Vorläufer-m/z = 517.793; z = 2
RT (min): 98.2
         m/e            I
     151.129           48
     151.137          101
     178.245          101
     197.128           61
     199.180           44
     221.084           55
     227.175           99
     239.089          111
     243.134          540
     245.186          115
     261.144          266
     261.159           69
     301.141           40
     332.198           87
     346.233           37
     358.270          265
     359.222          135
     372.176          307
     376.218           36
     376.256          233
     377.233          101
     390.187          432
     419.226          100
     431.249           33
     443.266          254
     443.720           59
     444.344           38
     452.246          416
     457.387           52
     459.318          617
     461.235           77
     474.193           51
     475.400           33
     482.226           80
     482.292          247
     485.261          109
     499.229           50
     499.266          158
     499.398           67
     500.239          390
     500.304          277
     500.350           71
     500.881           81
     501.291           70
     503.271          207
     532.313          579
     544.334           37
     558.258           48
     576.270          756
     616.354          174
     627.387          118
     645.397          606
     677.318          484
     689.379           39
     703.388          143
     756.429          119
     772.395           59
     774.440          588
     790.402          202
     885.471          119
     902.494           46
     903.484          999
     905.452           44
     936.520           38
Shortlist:
1) FLASILEEL, confident, 99%
PTMs: none
Chemical formula: C49H79N9O15
Monoisotopic mass: 1033.5696 Da
Share of listed intensity explained: 47%
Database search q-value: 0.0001
Fragment annotation: y2 +EL = 261.14; y3 +E = 390.19; y4 +L = 503.27; y5 +I = 616.35; y6 +S = 703.39; b2 +FL = 261.16; b3 +A = 332.20; b4 +S = 419.23; b5 +I = 532.31; b6 +L = 645.40; b7 +E = 774.44; b8 +E = 903.48; y2-H2O = 243.13; y3-H2O = 372.18; y4-H2O = 485.26; b6-H2O = 627.39; b7-H2O = 756.43; b8-H2O = 885.47; int. IL-CO = 199.18; int. IL = 227.18

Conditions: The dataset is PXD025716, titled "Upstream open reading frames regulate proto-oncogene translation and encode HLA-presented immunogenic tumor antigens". The sample comes from Homo sapiens. Conditions of this sample: material: CD34-enriched hematopoietic progenitor cells from mobilized blood; clinical group: benign (no hematological malignancy); extract: HLA class I peptides (W6/32 immunoaffinity); method: nano-LC-MS/MS, Orbitrap Fusion Lumos, CID, positive. The peptides were analyzed without enzymatic digestion. Fragmentation = CID.